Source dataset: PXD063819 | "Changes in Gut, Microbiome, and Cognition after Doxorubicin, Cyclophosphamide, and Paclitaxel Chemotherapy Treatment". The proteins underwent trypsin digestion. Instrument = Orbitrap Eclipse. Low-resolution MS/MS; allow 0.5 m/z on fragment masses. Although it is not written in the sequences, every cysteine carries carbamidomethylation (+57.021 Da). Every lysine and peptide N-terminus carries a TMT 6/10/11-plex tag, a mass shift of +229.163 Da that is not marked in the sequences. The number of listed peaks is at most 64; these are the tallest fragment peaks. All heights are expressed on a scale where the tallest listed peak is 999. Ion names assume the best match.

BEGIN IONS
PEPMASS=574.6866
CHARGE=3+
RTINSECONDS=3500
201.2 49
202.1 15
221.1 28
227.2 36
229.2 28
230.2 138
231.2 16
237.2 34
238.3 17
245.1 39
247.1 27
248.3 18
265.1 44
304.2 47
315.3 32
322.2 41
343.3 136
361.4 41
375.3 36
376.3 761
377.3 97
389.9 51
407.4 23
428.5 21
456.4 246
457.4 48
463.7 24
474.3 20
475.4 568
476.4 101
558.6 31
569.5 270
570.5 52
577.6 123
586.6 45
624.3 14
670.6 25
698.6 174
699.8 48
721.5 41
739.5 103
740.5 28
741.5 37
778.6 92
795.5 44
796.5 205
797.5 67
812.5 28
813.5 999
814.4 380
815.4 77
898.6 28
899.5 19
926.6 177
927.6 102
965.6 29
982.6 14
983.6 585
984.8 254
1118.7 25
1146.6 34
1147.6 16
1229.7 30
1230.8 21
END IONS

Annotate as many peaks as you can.
376.3 [y1] | 475.4 [y2] | 739.5 [y4] | 796.5 [y5] | 577.6 [y8++] | 343.3 [b1] | 456.4 [b2] | 569.5 [b3] | 698.6 [b4] | 813.5 [b5] | 407.4 [b5++] | 926.6 [b6] | 983.6 [b7] | 1146.6 [b8] | 721.5 [y4-H2O] | 778.6 [y5-H2O] | 389.9 [y5-H2O++] | 795.5 [b5-H2O] | 1229.7 [b9-H2O] | 315.3 [a1] | 377.3 [y1 isotope] | 476.4 [y2 isotope] | 570.5 [b3 isotope] | 740.5 [y4 isotope] | 797.5 [y5 isotope] | 814.4 [b5 isotope] | 927.6 [b6 isotope] | 984.8 [b7 isotope] | 1147.6 [b8 isotope] | 1230.8 [b9-H2O isotope]

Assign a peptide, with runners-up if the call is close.
LLLEDLGYTVK, high, 99%

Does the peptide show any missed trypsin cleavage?
No.